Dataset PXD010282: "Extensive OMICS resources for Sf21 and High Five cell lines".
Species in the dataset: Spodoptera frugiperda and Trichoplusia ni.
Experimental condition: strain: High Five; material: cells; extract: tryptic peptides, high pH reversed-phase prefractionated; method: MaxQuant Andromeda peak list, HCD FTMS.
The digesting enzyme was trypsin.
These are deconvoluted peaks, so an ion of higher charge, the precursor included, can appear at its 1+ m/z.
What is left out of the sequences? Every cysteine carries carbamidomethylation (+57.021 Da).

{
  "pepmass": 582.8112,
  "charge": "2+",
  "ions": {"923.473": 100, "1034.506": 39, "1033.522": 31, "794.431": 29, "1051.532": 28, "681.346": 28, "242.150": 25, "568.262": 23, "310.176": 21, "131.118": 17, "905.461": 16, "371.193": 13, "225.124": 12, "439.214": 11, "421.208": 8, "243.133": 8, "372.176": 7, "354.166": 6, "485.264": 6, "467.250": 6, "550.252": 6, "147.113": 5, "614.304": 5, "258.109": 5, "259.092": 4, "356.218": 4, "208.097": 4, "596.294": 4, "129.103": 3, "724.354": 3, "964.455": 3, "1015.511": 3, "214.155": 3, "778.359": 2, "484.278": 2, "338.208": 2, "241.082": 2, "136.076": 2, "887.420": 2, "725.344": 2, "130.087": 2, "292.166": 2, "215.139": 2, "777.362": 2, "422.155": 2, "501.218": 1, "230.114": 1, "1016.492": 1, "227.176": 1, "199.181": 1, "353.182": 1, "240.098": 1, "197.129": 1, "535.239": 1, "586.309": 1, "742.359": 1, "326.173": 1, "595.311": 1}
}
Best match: IQELLEEYK (99%)
PTMs: none
Share of listed intensity explained: 90%
Observed mass: 1163.608 Da
Residues whose order the peaks leave open: none
Explained peaks: y7 923.47; y8-NH3 1034.51; y8-H2O 1033.52; y6 794.43; y8 1051.53; y5 681.35; b2 242.15; y4 568.26; y2 310.18; y7-H2O 905.46; b3 371.19; b2-NH3 225.12; y3 439.21; y3-H2O 421.21; internal EL 243.13; internal LEE 372.18; b3-NH3 354.17; internal ELLE 485.26; b4-NH3 467.25; y4-H2O 550.25; y1 147.11; internal QE 258.11; internal EE 259.09; internal ELL 356.22; y1-H2O 129.10; a2 214.16; b4 484.28; internal ELL-H2O 338.21; internal EE-H2O 241.08; immonium Y 136.08; y1-NH3 130.09; y2-H2O 292.17; internal EL-CO 215.14; internal EEY 422.16; internal QE-CO 230.11; internal LL 227.18; internal LL-CO 199.18; b3-H2O 353.18; internal QE-H2O 240.10; internal LEEY 535.24